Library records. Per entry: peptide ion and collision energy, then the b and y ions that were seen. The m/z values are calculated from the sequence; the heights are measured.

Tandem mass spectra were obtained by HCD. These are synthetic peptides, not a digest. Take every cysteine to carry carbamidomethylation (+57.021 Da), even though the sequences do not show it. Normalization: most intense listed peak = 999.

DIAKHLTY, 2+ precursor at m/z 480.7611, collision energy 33
182.081 / 999 <y1>;
229.118 / 622 <b2>;
283.129 / 693 <y2>;
283.158 / 71 <b5++>;
300.155 / 102 <b3>;
339.700 / 51 <b6++>;
366.706 / 184 <y6++>;
390.224 / 224 <b7++>;
423.248 / 92 <y7++>;
428.250 / 61 <b4>;
533.272 / 326 <y4>;
565.309 / 387 <b5>;
661.367 / 245 <y5>;
678.393 / 489 <b6>;
732.404 / 928 <y6>;
779.441 / 102 <b7>

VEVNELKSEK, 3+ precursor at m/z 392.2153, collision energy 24
147.113 / 60 <y1>;
229.118 / 280 <b2>;
302.687 / 60 <y5++>;
363.187 / 110 <y3>;
424.230 / 230 <y7++>;
473.764 / 999 <y8++>;
491.282 / 90 <y4>;
538.285 / 849 <y9++>;
571.272 / 10 <b5>;
604.366 / 120 <y5>;
733.409 / 150 <y6>;
847.452 / 290 <y7>

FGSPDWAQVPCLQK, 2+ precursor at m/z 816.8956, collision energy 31
147.113 / 60 <y1>;
205.097 / 120 <b2>;
275.171 / 60 <y2>;
292.129 / 40 <b3>;
388.255 / 70 <y3>;
504.209 / 30 <b5>;
548.286 / 70 <y4>;
645.339 / 999 <y5>;
671.335 / 80 <y11++>;
744.407 / 220 <y6>;
872.466 / 140 <y7>;
943.503 / 290 <y8>;
988.452 / 30 <b9>;
1129.582 / 120 <y9>;
1244.609 / 90 <y10>;
1341.662 / 60 <y11>

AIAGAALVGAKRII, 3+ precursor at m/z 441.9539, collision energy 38
185.128 / 310 <b2>;
256.166 / 60 <b3>;
313.187 / 130 <b4>;
329.224 / 70 <y6++>;
378.758 / 160 <y7++>;
384.224 / 110 <b5>;
401.287 / 50 <y3>;
435.300 / 60 <y8++>;
470.819 / 50 <y9++>;
506.337 / 20 <y10++>;
529.382 / 70 <y4>;
534.848 / 40 <y11++>;
570.367 / 40 <y12++>;
600.419 / 90 <y5>;
657.441 / 999 <y6>;
756.509 / 689 <y7>;
869.593 / 250 <y8>;
940.630 / 90 <y9>;
1011.667 / 10 <y10>;
1068.689 / 20 <y11>

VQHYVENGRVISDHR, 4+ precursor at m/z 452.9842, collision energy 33
156.593 / 30 <y2++>;
175.119 / 170 <y1>;
228.134 / 40 <b2>;
312.178 / 999 <y2>;
365.193 / 120 <b3>;
427.205 / 20 <y3>;
470.260 / 50 <y8++>;
514.237 / 70 <y4>;
527.281 / 120 <y9++>;
527.934 / 70 <y13+++>;
528.257 / 140 <b4>;
542.270 / 50 <b9++>;
591.804 / 220 <b10++>;
627.325 / 60 <b5>;
641.337 / 160 <y11++>;
648.346 / 10 <b11++>;
722.868 / 180 <y12++>;
726.389 / 30 <y6>;
791.398 / 50 <y13++>

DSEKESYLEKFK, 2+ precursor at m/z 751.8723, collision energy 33
147.113 / 549 <y1>;
203.066 / 230 <b2>;
294.181 / 999 <y2>;
332.109 / 90 <b3>;
422.276 / 500 <y3>;
460.204 / 100 <b4>;
551.319 / 310 <y4>;
586.322 / 460 <y9++>;
589.246 / 430 <b5>;
605.285 / 30 <b10++>;
650.843 / 100 <y10++>;
664.403 / 250 <y5>;
676.278 / 140 <b6>;
678.820 / 190 <b11++>;
694.359 / 360 <y11++>;
827.466 / 200 <y6>;
839.342 / 130 <b7>;
914.498 / 609 <y7>;
952.426 / 130 <b8>;
1043.541 / 619 <y8>;
1081.468 / 170 <b9>;
1171.636 / 220 <y9>;
1209.563 / 80 <b10>;
1356.632 / 40 <b11>

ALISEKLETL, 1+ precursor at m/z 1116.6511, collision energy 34
185.128 / 460 <b2>;
298.213 / 380 <b3>;
385.245 / 280 <b4>;
514.287 / 260 <b5>;
603.371 / 370 <y5>;
642.382 / 250 <b6>;
732.414 / 90 <y6>;
755.466 / 999 <b7>;
819.446 / 100 <y7>;
884.509 / 509 <b8>;
985.556 / 130 <b9>

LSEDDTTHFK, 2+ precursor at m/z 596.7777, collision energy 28
147.113 / 90 <y1>;
201.123 / 470 <b2>;
294.181 / 240 <y2>;
317.171 / 10 <y5++>;
330.166 / 30 <b3>;
374.685 / 20 <y6++>;
431.240 / 150 <y3>;
432.198 / 50 <y7++>;
445.193 / 60 <b4>;
496.720 / 290 <y8++>;
532.288 / 120 <y4>;
540.236 / 999 <y9++>;
560.220 / 30 <b5>;
633.336 / 210 <y5>;
748.362 / 300 <y6>;
863.389 / 719 <y7>;
899.374 / 60 <b8>;
992.432 / 929 <y8>;
1046.443 / 60 <b9>;
1079.464 / 979 <y9>

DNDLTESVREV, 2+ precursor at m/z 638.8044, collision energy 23
230.077 / 150 <b2>;
345.104 / 539 <b3>;
403.230 / 240 <y3>;
458.188 / 180 <b4>;
502.298 / 140 <y4>;
559.236 / 140 <b5>;
580.265 / 40 <b10++>;
589.330 / 360 <y5>;
718.373 / 539 <y6>;
819.421 / 999 <y7>;
932.505 / 240 <y8>;
1030.480 / 90 <b9>;
1047.532 / 180 <y9>

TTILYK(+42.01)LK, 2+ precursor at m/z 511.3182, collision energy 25
147.113 / 40 <y1>;
203.103 / 559 <b2>;
260.197 / 40 <y2>;
316.187 / 180 <b3>;
353.729 / 10 <y5++>;
410.271 / 180 <y6++>;
429.271 / 70 <b4>;
430.302 / 110 <y3>;
460.794 / 40 <y7++>;
593.366 / 709 <y4>;
706.450 / 899 <y5>;
819.534 / 999 <y6>;
920.582 / 60 <y7>